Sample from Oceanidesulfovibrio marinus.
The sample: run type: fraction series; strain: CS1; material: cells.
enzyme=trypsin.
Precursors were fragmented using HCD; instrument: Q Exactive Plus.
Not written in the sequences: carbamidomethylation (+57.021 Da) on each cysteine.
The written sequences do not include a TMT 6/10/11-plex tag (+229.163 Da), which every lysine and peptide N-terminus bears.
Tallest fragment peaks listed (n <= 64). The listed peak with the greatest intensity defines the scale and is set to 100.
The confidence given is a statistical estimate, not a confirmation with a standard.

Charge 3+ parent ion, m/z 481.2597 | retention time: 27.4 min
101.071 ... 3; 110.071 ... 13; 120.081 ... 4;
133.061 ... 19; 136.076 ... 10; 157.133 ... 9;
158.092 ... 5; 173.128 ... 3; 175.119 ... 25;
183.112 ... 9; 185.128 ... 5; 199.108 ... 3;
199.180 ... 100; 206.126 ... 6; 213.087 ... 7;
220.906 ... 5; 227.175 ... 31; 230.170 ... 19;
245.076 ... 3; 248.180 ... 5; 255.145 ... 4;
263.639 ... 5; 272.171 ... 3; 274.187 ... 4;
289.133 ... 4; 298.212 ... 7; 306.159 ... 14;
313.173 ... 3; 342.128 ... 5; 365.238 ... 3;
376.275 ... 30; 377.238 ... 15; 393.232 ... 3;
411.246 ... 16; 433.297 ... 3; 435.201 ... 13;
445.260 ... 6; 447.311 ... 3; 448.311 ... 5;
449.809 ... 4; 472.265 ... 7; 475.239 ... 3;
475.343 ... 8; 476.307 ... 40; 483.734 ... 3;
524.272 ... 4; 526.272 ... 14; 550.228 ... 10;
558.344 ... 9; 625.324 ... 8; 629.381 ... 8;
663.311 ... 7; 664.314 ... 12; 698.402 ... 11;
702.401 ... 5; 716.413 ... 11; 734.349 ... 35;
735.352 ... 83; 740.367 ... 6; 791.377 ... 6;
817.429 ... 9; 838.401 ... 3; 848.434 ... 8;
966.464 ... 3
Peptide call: FVPEDVDHVR
Est. probability: 99%
Mods: only the fixed ones
Molecular formula: C62[13C]4H101N16[15N]O19
Calculated mass: 1440.7564 Da
Precursor error: +0.6 ppm
Intensity explained: 29%
Observed mass: 1440.757 Da
Cleavage: one end was not made by the enzyme
Order not shown by the fragments: P3-E4
Matched peaks: {"b2": 476.31, "y1": 175.12, "intact tag": 230.17, "y3": 411.25, "b1": 377.24, "y4": 526.27, "H immonium": 110.07, "b5": 817.43, "b9-H2O^2": 625.32, "y3^2": 206.13, "y6": 740.37, "a2": 448.31, "internal-PED": 342.13, "y1-NH3": 158.09, "y4^2": 263.64, "b4": 702.40, "y2": 274.19, "F immonium": 120.08, "y5^2": 313.17, "y3-H2O": 393.23, "y8": 966.46, "y8^2": 483.73}